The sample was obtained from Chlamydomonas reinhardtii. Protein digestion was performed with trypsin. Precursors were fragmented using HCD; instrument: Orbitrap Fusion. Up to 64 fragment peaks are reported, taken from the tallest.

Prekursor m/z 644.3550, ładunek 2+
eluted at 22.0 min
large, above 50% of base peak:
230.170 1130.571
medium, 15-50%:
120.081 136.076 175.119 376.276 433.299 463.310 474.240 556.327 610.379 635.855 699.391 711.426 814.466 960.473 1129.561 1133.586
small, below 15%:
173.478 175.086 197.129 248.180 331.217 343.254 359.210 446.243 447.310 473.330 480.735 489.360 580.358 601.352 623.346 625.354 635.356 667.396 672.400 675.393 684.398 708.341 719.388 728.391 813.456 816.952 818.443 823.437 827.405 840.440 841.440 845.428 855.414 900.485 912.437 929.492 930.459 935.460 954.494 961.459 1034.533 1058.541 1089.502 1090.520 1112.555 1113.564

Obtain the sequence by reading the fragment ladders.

The precursor's neutral mass is 1286.695 Da, given m/z 644.3550 and charge 2+.

The y series goes from the C-terminus, and its starting value is water plus a proton (19.018):
y1 376.276: +357.258 = K(+229.16)
y2 433.299: +57.023 = G
y3 580.358: +147.059 = F
y4 667.396: +87.038 = S
y5 814.466: +147.070 = F
y6 929.492: +115.026 = D
From the final y ion to the whole peptide (MH+): 358.21 = E with the terminal +229.16

Stepping through the b ions from the N-terminus, beginning from a proton (1.007):
b1 359.210: +358.203 = E with the terminal +229.16
b2 474.240: +115.030 = D
b4 708.341: +234.101 = a gap that fits A + Y, or F + S, or H + P (order open)
b5 855.414: +147.073 = F
b6 912.437: +57.023 = G
The whole peptide (MH+ - H2O) lies 357.26 above the last b ion, matching K(+229.16)

The peptide [TMT6plex]-EDFSFGK[TMT6plex] is the match, with a theoretical mass of 1286.691 Da.

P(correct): 99%
Peak identities: 120.081 [F immonium] | 230.170 [cleaved tag] | 331.217 [a1] | 359.210 [b1] | 376.276 [y1] | 433.299 [y2] | 446.243 [a2] | 474.240 [b2] | 580.358 [y3] | 635.356 [p-H2O++] | 635.855 [p-H2O++ isotope] | 667.396 [y4] | 708.341 [b4] | 814.466 [y5] | 855.414 [b5] | 912.437 [b6] | 929.492 [y6]